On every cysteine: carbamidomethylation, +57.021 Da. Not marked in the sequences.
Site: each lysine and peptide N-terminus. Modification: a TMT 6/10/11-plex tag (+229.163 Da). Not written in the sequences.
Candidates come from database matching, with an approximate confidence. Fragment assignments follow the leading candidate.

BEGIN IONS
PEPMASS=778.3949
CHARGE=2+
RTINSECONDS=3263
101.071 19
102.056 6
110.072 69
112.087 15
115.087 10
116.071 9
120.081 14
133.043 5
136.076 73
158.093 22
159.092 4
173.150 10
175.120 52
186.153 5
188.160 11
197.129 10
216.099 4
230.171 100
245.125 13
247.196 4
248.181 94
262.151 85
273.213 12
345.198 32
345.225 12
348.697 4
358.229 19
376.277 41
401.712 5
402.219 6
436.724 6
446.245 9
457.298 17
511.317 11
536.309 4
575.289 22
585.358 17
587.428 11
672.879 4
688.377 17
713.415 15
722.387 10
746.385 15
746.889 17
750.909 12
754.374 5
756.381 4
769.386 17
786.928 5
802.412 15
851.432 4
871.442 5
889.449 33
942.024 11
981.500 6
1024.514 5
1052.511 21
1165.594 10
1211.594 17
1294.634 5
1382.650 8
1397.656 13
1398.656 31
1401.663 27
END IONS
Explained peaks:
* 102.056 = E immonium
* 112.087 = R-NH3 immonium
* 136.076 = Y immonium
* 158.093 = y1-NH3+
* 175.120 = y1+
* 230.171 = whole tag
* 245.125 = y2-NH3+
* 262.151 = y2+
* 345.198 = b1+
* 446.245 = b2+
* 575.289 = b3+
* 688.377 = b4+
* 754.374 = y6+
* 769.386 = precursor-H2O++
* 802.412 = b5+
* 871.442 = b6-H2O+
* 889.449 = b6+
* 981.500 = y8+
* 1024.514 = a7+
* 1052.511 = b7+
* 1165.594 = b8+
* 1211.594 = y10+
* 1294.634 = b9+
Proposed peptide: DTELNSYLESR, probability 99%
Theoretical neutral mass: 1554.7729 Da; Matched intensity: 49%; Species: Oreochromis niloticus; Observed mass: 1554.775 Da

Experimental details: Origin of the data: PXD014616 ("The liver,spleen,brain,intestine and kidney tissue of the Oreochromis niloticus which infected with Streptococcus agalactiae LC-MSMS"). The sample material stems from Oreochromis niloticus niloticus. The sample: fraction: 5. The enzyme used for digestion was trypsin. How were the spectra acquired? On Q Exactive, using HCD.